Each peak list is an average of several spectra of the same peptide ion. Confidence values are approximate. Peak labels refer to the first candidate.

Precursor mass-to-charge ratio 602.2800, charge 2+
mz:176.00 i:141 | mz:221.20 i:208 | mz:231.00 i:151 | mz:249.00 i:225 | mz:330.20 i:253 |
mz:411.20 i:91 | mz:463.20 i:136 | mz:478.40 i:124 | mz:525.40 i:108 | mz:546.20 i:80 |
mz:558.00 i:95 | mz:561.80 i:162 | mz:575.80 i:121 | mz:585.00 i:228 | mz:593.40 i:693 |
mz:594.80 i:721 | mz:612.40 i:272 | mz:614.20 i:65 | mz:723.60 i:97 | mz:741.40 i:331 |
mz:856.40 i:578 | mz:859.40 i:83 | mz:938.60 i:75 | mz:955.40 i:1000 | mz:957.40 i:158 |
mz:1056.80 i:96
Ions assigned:
| m/z | ion |
|---|---|
| 411.20 | y3 +YTK |
| 525.40 | y4 +N |
| 612.40 | y5 +S |
| 741.40 | y6 +E |
| 856.40 | y7 +D |
| 955.40 | y8 +V |
| 478.40 | y8(2+) |
| 249.00 | b2 +FT |
| 463.20 | b4 +VD |
| 231.00 | b2-H2O |
| 330.20 | b3-H2O |
| 221.20 | a2 |
| 593.40 | prec-H2O(2+) |
Best match: FTVDESNYTK, 0.99
Calculated monoisotopic mass: 1202.5455 Da | Explained intensity: 66% | From protein: Acireductone dioxygenase (adi1, Q6PBX5) | Location: 138-147 | Organism: Danio rerio

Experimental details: Organism(s): Danio rerio. Fragmentation used: CID. Fragment masses are of low resolution, good to about 0.5 m/z.